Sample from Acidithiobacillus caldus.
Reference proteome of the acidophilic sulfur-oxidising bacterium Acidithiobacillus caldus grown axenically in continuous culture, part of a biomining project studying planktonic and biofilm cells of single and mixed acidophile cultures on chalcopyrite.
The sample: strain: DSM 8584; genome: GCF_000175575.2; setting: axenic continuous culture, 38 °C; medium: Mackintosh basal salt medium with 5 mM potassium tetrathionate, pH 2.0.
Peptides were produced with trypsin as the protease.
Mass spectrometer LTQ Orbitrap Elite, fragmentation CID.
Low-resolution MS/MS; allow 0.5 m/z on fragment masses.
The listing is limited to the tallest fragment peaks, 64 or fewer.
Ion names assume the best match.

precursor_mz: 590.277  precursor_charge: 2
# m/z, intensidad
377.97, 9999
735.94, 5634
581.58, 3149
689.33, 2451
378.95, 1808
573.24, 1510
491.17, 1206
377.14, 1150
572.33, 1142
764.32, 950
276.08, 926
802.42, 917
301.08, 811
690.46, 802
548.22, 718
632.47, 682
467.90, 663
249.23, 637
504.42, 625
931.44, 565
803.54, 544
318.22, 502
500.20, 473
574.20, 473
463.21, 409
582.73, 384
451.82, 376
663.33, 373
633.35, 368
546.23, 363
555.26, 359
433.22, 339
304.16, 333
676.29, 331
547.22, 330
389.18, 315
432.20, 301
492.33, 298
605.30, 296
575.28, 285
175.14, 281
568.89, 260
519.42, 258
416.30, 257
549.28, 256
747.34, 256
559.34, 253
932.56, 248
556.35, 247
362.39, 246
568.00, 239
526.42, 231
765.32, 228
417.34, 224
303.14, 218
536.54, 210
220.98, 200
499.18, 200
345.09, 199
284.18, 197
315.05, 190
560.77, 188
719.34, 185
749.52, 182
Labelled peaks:
175.14 → y1 +R
304.16 → y2 +E
433.22 → y3 +E
504.42 → y4 +A
689.33 → y7 +GGA
802.42 → y8 +L
931.44 → y9 +E
249.23 → b2 +[-17.0265]-QH
377.97 → b3 +E
491.17 → b4 +L
548.22 → b5 +G
605.30 → b6 +G
676.29 → b7 +A
747.34 → b8 +A
463.21 → a4
581.58 → parent-H2O^2+
378.95 → b3 13C
492.33 → b4 13C
549.28 → b5 13C
690.46 → y7 13C
803.54 → y8 13C
932.56 → y9 13C
Proposed peptide: [-17.0265]-QHELGGAAEER
Confidence: confident, 99%
Molecular formula: C48H74N16O19 | Explained intensity: 54% | Backbone bonds with an ion: 9 of 10 | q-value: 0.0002 | Protein: GTPase Obg (obgE, A0A1E7YK13) | Location: 140-150 | Protein's organism: Acidithiobacillus caldus | Neutral mass: 1178.539 Da | Order not shown by the fragments: Q1-H2